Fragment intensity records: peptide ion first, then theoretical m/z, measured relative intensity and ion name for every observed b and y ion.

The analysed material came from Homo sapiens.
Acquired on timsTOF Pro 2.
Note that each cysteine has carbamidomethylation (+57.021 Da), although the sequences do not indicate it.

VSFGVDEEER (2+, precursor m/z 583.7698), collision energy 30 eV
334.176	13	b3+
391.198	26	b4+
433.204	3	y3+
490.266	18	b5+
562.247	32	y4+
605.293	18	b6+
677.274	50	y5+
776.342	19	y6+
833.364	100	y7+
980.432	53	y8+
1067.464	15	y9+

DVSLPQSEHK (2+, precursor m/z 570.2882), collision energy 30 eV
215.103	14	b2+
284.172	20	y2+
302.135	19	b3+
413.214	15	y3+
415.219	4	b4+
500.246	23	y4+
628.305	10	y5+
640.330	18	b6+
725.358	100	y6+
727.362	3	b7+
838.442	20	y7+
856.405	15	b8+
925.474	78	y8+
993.464	14	b9+

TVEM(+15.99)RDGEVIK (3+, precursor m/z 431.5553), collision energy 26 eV
260.197	12	y2+
359.265	8	y3+
403.179	6	b7++
408.732	7	y7++
467.700	12	b8++
482.250	10	y8++
545.329	7	y5+
546.771	100	y9++
596.306	30	y10++
633.302	3	b5+
660.356	6	y6+
748.329	5	b6+
805.351	4	b7+
816.457	1	y7+
934.393	4	b8+
963.493	3	y8+
1033.462	8	b9+

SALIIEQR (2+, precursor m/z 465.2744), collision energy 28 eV
272.160	19	b3+
303.178	22	y2+
385.245	22	b4+
432.220	22	y3+
545.304	100	y4+
658.388	76	y5+
755.430	23	b7+
771.472	44	y6+
842.509	13	y7+

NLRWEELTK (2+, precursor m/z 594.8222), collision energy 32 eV
228.134	42	b2+
248.160	56	y2+
361.245	49	y3+
384.235	29	b3+
490.287	59	y4+
570.315	32	b4+
699.357	32	b5+
805.409	18	y6+
828.400	54	b6+
941.484	100	b7+
961.510	6	y7+
1042.532	63	b8+

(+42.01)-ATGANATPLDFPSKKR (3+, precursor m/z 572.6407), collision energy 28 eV
272.124	33	b3+
343.161	27	b4+
381.735	6	y6++
495.790	22	y8++
518.341	38	y4+
528.241	6	b6+
544.317	75	y9++
594.840	75	y10++
615.394	41	y5+
630.359	38	y11++
687.380	100	y12++
722.899	50	y13++
751.410	82	y14++
762.462	24	y6+
801.934	52	y15++
877.489	15	y7+
990.573	22	y8+
1087.626	14	y9+
1188.674	15	y10+

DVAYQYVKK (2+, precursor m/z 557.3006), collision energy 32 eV
215.103	13	b2+
275.208	14	y2+
286.140	22	b3+
374.276	17	y3+
449.203	6	b4+
537.340	29	y4+
577.262	35	b5+
665.398	46	y5+
740.325	16	b6+
828.461	47	y6+
839.393	17	b7+
899.499	100	y7+